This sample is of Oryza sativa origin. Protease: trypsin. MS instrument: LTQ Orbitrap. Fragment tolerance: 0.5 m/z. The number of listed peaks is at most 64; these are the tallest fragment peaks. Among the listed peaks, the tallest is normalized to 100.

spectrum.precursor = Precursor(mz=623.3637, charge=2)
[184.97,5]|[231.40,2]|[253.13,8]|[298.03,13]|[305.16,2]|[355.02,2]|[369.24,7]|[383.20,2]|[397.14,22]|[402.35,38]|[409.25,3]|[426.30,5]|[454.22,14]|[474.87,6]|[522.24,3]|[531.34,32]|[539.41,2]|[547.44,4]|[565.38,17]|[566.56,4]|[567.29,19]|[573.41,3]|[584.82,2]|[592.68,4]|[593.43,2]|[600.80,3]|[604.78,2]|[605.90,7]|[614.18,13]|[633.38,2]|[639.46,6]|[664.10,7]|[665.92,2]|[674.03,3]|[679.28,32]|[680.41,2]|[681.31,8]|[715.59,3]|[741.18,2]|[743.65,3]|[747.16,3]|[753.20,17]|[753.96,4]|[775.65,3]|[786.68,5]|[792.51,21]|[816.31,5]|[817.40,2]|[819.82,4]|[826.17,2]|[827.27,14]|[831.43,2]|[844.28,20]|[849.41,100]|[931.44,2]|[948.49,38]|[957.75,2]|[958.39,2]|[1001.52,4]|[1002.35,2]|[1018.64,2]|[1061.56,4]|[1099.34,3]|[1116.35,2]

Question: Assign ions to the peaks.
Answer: 305.16 (y3) | 402.35 (y4) | 565.38 (y5) | 679.28 (y6) | 792.51 (y7) | 849.41 (y8) | 948.49 (y9) | 474.87 (y9²⁺) | 1061.56 (y10) | 531.34 (y10²⁺) | 184.97 (b2) | 298.03 (b3) | 397.14 (b4) | 454.22 (b5) | 567.29 (b6) | 681.31 (b7) | 844.28 (b8) | 1099.34 (b11) | 831.43 (y8-H2O) | 827.27 (b8-NH3) | 369.24 (a4) | 426.30 (a5) | 614.18 (precursor-H2O²⁺) | 566.56 (y5 M+1) | 680.41 (y6 M+1)

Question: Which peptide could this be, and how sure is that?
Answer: ALLVGINYPGTK (confident)

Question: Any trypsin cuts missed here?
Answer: Missed cleavages: none.

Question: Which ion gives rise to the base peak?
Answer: m/z 849.41 is y8: the last 8 residues (GINYPGTK), charge 1+.

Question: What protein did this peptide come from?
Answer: Latex-abundant protein (Os05g0496500, Q75K88), residues 7 to 18 (other genes whose proteins hold it: 1).